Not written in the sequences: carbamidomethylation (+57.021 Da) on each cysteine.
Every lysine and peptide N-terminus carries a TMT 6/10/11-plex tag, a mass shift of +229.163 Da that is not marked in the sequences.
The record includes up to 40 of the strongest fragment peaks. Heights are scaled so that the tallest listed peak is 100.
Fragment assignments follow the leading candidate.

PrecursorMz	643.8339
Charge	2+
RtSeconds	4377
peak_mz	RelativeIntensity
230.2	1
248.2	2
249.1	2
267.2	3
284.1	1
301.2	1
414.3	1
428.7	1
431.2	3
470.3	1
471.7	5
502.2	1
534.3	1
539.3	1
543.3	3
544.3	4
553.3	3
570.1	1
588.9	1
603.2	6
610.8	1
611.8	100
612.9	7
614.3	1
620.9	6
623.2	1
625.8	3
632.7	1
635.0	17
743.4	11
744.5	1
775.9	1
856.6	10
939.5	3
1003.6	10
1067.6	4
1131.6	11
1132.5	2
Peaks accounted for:
- 284.1: y2 +QH
- 431.2: y3 +M(ox)
- 544.3: y4 +I
- 543.3: b3 +ALE
- 743.4: b5 +AE
- 856.6: b6 +I
- 1003.6: b7 +M(ox)
- 1131.6: b8 +Q
- 267.2: y2-NH3
- 635.0: p-H2O++
- 1132.5: b8 isotope
Top candidate: ALEAEIM(ox)QH (99%)
Mods: oxidation on M7; Molecular formula: C52[13C]4H92N13[15N]O18S; Theoretical neutral mass: 1285.6539 Da; Precursor error: -0.5 ppm; Intensity explained: 32%; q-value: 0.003; From protein: Acetyl-CoA synthetase (PAPYR_1269, A0ABQ8UX06); Precursor neutral mass: 1285.653 Da; Peptide ends: one end was not made by the enzyme; Order not shown by the fragments: A1-E3, A4-E5

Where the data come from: Sample source (organism): Paratrimastix pyriformis. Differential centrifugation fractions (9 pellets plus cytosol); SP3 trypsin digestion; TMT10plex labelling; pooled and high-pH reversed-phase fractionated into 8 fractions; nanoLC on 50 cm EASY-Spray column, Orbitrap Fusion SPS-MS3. Sample details: material: cells; tmt channels: differential centrifugation subcellular fractions (LOPIT). Protease for the digest: trypsin. How were the spectra acquired? On Orbitrap Fusion, using CID. Fragments were measured at unit resolution, so match them within 0.5 m/z.